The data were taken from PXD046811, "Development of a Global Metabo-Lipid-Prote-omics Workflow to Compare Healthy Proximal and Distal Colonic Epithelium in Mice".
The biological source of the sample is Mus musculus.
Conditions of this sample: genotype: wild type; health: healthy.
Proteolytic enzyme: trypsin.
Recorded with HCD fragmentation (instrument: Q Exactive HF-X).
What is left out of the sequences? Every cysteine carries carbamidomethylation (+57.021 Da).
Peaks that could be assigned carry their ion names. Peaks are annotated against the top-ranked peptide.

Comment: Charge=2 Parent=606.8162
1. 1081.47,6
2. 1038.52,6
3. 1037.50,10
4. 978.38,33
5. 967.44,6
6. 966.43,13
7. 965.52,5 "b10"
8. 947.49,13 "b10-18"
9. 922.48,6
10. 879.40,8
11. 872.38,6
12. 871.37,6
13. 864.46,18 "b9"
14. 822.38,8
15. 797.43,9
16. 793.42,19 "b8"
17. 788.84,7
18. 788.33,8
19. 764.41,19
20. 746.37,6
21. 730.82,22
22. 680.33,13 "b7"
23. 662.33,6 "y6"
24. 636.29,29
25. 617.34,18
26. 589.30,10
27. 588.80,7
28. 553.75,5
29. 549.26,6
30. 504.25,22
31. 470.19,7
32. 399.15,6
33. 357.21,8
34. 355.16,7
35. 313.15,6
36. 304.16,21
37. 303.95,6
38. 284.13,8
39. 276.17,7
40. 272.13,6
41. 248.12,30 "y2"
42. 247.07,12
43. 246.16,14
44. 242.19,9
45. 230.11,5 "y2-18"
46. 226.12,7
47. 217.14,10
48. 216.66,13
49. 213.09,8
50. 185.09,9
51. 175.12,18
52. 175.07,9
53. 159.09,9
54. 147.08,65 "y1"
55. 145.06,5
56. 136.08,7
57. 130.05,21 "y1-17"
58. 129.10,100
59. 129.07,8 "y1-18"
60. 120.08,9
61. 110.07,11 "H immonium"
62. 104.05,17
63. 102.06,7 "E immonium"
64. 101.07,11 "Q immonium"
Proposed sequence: AALAHSEIATTQ, very strong, 99%
Modified residues: none
Monoisotopic mass: 1211.6146 Da
Matched intensity: 27%
Bond coverage: 6 of 11
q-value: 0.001
From protein: Plectin (Plec, Q9QXS1)
Neutral mass: 1211.618 Da
Termini: one end was not made by the enzyme
Residues whose order the peaks leave open: A1-S6